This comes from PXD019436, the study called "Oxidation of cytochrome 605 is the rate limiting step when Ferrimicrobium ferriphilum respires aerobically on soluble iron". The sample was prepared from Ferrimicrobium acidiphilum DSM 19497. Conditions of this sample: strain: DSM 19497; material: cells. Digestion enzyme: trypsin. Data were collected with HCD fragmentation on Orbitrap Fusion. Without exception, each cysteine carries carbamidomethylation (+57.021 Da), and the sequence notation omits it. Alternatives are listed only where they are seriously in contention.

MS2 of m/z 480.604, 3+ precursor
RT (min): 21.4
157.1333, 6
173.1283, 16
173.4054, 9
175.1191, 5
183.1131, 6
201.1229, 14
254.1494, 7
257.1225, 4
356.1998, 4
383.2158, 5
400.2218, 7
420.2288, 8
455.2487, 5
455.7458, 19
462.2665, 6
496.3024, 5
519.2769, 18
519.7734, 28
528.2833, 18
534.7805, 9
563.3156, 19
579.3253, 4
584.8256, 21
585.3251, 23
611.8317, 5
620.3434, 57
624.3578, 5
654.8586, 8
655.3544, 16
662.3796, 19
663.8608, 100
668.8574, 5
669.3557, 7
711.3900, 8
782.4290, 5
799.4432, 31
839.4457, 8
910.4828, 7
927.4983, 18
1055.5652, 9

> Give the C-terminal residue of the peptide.
R = arginine.

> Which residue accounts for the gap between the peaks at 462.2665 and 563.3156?
With a residue mass of 101.0477, threonine (T) matches the gap of 101.0491.

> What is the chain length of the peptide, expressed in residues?
It has 13 residues.

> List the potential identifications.
LSAIQQHVTTSVR 0.99

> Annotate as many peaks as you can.
mz,ion
175.1191,y1 +R
462.2665,y4 +TSV
563.3156,y5 +T
662.3796,y6 +V
799.4432,y7 +H
400.2218,y7(2+)
927.4983,y8 +Q
1055.5652,y9 +Q
528.2833,y9(2+)
584.8256,y10(2+) +I
620.3434,y11(2+) +A
663.8608,y12(2+) +S
201.1229,b2 +LS
910.4828,y8-17
455.2487,y8-18(2+)
455.7458,y8-17(2+)
519.2769,y9-18(2+)
519.7734,y9-17(2+)
611.8317,y11-17(2+)
654.8586,y12-18(2+)
183.1131,b2-18
254.1494,b3-18
173.1283,a2
257.1225,internal QQ
585.3251,y10(2+) iso1

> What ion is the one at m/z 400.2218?
The ion y7(2+) gives the peak at m/z 400.2218; it corresponds to the last 7 residues (HVTTSVR), charge 2+.

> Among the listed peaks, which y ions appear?
y1, y4, y5, y6, y7, y8, y9, y10, y11 and y12.

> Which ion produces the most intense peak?
The ion y12(2+) gives the peak at m/z 663.8608; it corresponds to the last 12 residues (SAIQQHVTTSVR), charge 2+.

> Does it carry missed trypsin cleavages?
No missed sites.